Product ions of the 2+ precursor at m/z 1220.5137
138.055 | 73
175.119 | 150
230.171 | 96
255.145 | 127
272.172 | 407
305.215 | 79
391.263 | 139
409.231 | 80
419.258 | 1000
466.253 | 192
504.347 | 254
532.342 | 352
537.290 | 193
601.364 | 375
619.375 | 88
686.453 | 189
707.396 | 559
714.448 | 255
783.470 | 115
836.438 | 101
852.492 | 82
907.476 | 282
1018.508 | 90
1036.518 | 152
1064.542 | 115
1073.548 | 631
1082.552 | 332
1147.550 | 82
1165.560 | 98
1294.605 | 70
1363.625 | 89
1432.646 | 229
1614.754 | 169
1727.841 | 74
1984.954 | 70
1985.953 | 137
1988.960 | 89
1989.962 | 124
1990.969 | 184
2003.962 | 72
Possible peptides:
1. (+304.21)-NIS(+79.97)LS(+79.97)S(+79.97)EEEAEGLAGHPR [moderate]
Observed mass: 2439.013 Da
Annotation: 175.119 y1; 272.172 y2; 409.231 y3; 466.253 y4; 537.290 y5; 707.396 y7; 836.438 y8; 907.476 y9; 1036.518 y10; 1165.560 y11; 1294.605 y12; 419.258 b1; 532.342 b2; 255.145 y2-NH3; 1018.508 y10-H2O; 1147.550 y11-H2O; 1363.625 y13-H3PO4; 601.364 b3-H3PO4; 714.448 b4-H3PO4; 391.263 a1; 504.347 a2; 305.215 whole tag

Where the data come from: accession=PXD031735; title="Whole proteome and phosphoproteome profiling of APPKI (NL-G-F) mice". Sample source (organism): Mus musculus. Brains lysed, digested, labeled with 16 TMT tags and pooled; basic pH RP fractionation, 95% phosphopeptide enrichment and 5% whole proteome; nano-LC 2.5 h (proteome) or 4 h (phospho) gradient on Q Exactive HF. Conditions of this sample: material: brain. Peptides were produced with trypsin as the protease. Mass spectrometer Q Exactive HF, fragmentation HCD.